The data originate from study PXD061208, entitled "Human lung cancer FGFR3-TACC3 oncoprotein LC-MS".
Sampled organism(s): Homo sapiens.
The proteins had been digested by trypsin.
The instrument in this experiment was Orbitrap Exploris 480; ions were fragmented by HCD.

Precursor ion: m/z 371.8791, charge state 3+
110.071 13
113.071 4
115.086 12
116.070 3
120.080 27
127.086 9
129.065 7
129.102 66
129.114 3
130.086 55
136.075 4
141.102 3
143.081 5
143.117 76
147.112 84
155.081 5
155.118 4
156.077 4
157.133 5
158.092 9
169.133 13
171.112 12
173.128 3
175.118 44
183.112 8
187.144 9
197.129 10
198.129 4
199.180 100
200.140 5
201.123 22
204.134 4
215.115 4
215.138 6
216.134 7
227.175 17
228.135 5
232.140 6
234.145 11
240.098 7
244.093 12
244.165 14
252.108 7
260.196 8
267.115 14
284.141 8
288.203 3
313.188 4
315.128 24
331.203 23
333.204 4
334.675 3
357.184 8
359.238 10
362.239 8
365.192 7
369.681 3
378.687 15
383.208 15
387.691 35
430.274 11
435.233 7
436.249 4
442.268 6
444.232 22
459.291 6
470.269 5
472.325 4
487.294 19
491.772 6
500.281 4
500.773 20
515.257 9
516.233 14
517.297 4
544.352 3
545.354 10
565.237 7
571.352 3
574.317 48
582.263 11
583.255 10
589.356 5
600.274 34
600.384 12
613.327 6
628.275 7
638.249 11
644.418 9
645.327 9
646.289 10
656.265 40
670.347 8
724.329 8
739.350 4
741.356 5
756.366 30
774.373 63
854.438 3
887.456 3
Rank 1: ILIENGVAER - 0.90
Molecular formula: C48H84N14O16
Theoretical neutral mass: 1112.6190 Da
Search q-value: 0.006
Protein match: RNA cytidine acetyltransferase (NAT10, Q9H0A0)
Taxon: Homo sapiens
Precursor neutral mass: 1112.615 Da
Order not fixed by the main ion series: N5-E9
Identified fragments:
175.118 → y1+
645.327 → y6+
774.373 → y7+
387.691 → y7++
887.456 → y8+
444.232 → y8++
500.773 → y9++
227.175 → b2+
158.092 → y1-NH3+
357.184 → y3-H2O+
756.366 → y7-H2O+
378.687 → y7-H2O++
491.772 → y9-H2O++
199.180 → a2+
228.135 → internal GVA
129.114 → R immonium